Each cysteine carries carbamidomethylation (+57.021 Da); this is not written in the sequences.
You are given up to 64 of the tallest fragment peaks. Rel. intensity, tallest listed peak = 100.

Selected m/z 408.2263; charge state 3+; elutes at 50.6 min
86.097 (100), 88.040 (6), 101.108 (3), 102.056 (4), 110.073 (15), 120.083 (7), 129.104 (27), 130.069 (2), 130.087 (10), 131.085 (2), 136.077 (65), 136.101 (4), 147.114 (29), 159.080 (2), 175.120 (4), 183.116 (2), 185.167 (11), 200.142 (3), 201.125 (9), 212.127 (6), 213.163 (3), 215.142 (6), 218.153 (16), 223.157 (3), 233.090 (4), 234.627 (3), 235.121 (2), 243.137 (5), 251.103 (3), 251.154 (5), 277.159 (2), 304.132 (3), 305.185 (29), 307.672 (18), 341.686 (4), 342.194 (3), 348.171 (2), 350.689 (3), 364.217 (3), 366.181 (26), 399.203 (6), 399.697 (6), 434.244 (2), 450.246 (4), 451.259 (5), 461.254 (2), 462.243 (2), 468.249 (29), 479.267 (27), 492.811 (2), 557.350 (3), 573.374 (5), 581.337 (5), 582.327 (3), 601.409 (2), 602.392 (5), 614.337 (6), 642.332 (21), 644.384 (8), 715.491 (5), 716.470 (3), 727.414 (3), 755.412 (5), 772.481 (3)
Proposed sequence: DLHLYLYSAK
P(correct): 0.99
Alternatives: none in contention
Modified residues: none
Explained intensity: 73%
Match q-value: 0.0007
Observed mass: 1221.657 Da
Cleavage: one end was not made by the enzyme
Peak labels:
  86.097 Imm-L/I
  88.040 a1
  101.108 Imm-K
  110.073 Imm-H
  129.104 y1-H2O
  130.087 y1-NH3
  136.077 Imm-Y
  147.114 y1
  159.080 internal-SA
  200.142 y2-H2O
  201.125 a2
  218.153 y2
  223.157 internal-LH-CO
  234.627 y4++
  251.154 internal-LH
  277.159 internal-LY
  305.185 y3
  348.171 b3-H2O
  366.181 b3
  461.254 b4-H2O
  468.249 y4
  479.267 b4
  581.337 y5
  614.337 a5
  642.332 b5
  755.412 b6

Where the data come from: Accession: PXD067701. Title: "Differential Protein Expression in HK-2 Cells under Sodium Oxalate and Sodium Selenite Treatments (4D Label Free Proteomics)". The analysed material came from Homo sapiens. The sample: strain: HK-2; material: cells. Proteolytic enzyme: trypsin. These are HCD spectra acquired on Q Exactive.